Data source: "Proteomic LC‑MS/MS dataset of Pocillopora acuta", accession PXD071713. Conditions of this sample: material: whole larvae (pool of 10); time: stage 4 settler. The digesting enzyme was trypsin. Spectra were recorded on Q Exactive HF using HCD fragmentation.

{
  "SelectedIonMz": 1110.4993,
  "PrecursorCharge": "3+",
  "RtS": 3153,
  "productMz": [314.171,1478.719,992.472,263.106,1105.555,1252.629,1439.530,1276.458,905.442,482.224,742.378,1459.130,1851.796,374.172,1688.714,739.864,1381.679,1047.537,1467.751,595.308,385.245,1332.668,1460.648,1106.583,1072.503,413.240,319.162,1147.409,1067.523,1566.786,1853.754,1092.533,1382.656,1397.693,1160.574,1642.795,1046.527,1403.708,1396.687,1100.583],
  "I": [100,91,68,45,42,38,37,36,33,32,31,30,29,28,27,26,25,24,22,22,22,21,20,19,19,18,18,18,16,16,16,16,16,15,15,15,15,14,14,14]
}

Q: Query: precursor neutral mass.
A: 3328.476 Da, where the mass equals 3 times (m/z − 1.00728).

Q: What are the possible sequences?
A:
1) VVDVPQYEHFDDDEYPEFLSYFLYGDK | 99%

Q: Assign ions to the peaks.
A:
m/z 314.171: b3
m/z 319.162: y3
m/z 374.172: internal-PEF
m/z 385.245: a4
m/z 413.240: b4
m/z 482.224: y4
m/z 595.308: y5
m/z 739.864: y12^2+
m/z 742.378: y6
m/z 905.442: y7
m/z 992.472: y8
m/z 1067.523: b9
m/z 1105.555: y9
m/z 1252.629: y10
m/z 1381.679: y11
m/z 1459.130: y23^2+
m/z 1478.719: y12
m/z 1688.714: b14

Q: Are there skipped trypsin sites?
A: None.

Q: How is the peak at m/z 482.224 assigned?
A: That's y4 at m/z 482.224, in other words the last 4 residues (YGDK), charge 1+.

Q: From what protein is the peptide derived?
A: L-tyrosine decarboxylase (pdam_00012806, A0A3M6T825, Pocillopora damicornis), residues 842 to 868; the same sequence is also encoded elsewhere (other genes: 1).